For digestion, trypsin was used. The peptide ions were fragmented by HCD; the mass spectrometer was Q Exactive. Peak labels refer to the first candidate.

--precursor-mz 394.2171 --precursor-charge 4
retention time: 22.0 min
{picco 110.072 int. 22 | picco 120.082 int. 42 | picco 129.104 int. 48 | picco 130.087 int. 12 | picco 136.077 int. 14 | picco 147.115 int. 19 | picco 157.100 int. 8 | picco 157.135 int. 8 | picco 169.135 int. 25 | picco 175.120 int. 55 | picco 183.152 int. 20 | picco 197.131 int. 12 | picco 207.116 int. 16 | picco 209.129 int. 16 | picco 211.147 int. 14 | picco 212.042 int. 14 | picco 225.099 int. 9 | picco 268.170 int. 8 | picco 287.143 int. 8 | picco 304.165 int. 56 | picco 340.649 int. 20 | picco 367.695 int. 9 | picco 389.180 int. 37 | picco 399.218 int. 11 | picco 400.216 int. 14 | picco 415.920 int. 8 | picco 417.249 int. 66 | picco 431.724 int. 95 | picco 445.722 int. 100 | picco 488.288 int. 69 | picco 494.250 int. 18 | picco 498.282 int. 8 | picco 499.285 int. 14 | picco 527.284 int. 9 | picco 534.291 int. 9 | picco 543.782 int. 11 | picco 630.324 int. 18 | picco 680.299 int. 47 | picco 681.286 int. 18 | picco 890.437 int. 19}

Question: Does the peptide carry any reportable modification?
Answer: None.

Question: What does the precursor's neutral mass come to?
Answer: Subtract 1.00728 from the m/z and multiply the result by 4: 1572.839 Da.

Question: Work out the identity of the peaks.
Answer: 110.072 immonium H, 136.077 immonium Y, 169.135 PV-CO internal, 175.120 y1, 183.152 PL-CO internal, 197.131 PV internal, 209.129 y3 2+, 211.147 PL internal, 268.170 PVA internal, 304.165 y2, 340.649 b6 2+, 389.180 b7 2+, 417.249 y3, 445.722 b8 2+, 488.288 y4, 494.250 b9 2+, 543.782 b10 2+, 680.299 b6, 890.437 b8

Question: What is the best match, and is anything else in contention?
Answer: GAHNYHPLPVALER
Probability: 99%
Alternative assignments: n/a